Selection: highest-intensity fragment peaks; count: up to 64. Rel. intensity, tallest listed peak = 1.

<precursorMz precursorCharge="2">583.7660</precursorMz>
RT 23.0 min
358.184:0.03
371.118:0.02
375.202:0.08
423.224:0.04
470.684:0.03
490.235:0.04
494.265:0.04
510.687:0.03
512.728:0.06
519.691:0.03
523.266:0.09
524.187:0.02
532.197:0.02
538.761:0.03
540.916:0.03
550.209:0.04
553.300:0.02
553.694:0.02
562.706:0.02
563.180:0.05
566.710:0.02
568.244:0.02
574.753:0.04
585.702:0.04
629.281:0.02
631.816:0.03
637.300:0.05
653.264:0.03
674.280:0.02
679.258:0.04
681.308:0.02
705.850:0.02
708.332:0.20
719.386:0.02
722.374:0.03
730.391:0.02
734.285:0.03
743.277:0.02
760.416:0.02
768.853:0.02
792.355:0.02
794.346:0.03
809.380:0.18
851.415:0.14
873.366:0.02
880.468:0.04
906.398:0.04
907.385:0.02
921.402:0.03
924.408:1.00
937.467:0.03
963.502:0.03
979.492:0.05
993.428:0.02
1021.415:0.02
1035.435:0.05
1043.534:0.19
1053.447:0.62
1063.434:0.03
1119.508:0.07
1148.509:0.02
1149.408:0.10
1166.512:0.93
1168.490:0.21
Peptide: IEDTADFPMK (very high, 99%)
PTMs: none | Molecular formula: C51H79N11O18S | Theoretical neutral mass: 1165.5325 Da | Precursor mass error: -12.9 ppm | Matched intensity: 42% | Backbone bonds with an ion: 6 of 9 | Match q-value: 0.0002 | From protein: Sulfite reductase [NADPH] subunit beta (PDIGIT_LOCUS1883, A0A9W4U4V3) | Protein's organism: Periconia digitata | Order not shown by the fragments: D6-F7, P8-K10
Peak annotations:
* 375.202 = y3
* 637.300 = y5
* 708.332 = y6
* 792.355 = y7-NH3
* 809.380 = y7
* 906.398 = y8-H2O
* 907.385 = y8-NH3
* 924.408 = y8
* 1035.435 = y9-H2O
* 1053.447 = y9

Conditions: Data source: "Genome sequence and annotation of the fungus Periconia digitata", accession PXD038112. Sampled organism(s): Periconia digitata. The sample: strain: Y3 (CNCM I-4278); material: mycelium. Protease used: trypsin. The experiment used timsTOF Pro as its mass spectrometer.